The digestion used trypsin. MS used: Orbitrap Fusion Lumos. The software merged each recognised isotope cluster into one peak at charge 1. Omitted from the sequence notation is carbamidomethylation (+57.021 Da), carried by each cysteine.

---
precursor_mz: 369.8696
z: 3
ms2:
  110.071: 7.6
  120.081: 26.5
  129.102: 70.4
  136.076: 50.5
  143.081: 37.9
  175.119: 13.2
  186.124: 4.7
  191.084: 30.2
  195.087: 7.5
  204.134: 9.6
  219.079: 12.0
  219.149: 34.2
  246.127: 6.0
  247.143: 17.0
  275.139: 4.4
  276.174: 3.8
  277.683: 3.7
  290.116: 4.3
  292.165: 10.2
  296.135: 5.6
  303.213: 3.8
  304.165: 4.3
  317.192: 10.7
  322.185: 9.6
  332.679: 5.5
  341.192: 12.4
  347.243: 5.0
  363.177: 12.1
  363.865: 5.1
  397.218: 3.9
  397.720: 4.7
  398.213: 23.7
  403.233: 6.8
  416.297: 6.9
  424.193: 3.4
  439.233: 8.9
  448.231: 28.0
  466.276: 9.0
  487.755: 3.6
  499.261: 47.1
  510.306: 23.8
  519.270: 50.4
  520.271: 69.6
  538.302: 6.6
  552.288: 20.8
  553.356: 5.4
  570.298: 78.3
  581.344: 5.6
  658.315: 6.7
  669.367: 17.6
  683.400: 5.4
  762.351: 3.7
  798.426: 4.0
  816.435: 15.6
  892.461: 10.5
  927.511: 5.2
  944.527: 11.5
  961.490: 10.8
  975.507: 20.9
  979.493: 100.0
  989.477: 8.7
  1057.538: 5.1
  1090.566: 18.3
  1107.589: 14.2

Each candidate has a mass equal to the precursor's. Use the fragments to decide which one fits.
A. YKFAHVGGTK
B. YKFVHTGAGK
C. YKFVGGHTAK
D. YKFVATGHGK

It is D, YKFVATGHGK. Match counts for b and y ions: 6 for A, 9 for B, 8 for C and 12 for D.

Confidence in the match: 0.99
Identified fragments: 204.134 (y2), 341.192 (y3), 398.213 (y4), 499.261 (y5), 570.298 (y6), 669.367 (y7), 816.435 (y8), 944.527 (y9), 292.165 (b2), 439.233 (b3), 538.302 (b4), 961.490 (b9), 129.102 (y1-H2O), 186.124 (y2-H2O), 552.288 (y6-H2O), 798.426 (y8-H2O), 927.511 (y9-NH3), 275.139 (b2-NH3), 510.306 (a4), 363.865 (precursor-H2O³⁺), 1107.589 (precursor), 296.135 (internal TGH), 110.071 (imm H), 120.081 (imm F), 136.076 (imm Y)